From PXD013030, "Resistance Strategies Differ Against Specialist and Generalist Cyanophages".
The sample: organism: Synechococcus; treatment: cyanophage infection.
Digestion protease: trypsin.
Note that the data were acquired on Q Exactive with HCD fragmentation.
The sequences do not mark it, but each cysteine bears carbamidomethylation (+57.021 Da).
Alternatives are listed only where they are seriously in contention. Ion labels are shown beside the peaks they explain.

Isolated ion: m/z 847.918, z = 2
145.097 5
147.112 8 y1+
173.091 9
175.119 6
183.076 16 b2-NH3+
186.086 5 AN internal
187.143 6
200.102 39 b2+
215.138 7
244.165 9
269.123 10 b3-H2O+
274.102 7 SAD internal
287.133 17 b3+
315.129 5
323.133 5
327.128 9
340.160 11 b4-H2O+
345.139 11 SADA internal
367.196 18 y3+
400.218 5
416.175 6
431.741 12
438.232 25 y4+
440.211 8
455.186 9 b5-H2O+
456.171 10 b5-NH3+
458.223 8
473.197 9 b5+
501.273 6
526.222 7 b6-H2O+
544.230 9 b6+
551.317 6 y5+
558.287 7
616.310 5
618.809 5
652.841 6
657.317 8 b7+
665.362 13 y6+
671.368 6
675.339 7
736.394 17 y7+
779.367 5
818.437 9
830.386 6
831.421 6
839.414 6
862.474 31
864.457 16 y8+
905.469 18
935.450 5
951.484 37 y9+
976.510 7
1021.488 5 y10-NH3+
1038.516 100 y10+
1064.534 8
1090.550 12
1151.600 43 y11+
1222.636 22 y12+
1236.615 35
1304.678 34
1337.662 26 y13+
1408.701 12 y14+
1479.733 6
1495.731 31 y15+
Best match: AQSADALSSQANIAGYK, 99%
Matched intensity: 62% | Bonds covered: 14 of 16 | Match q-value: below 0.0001 | Residues whose order the peaks leave open: A1-Q2, G15-Y16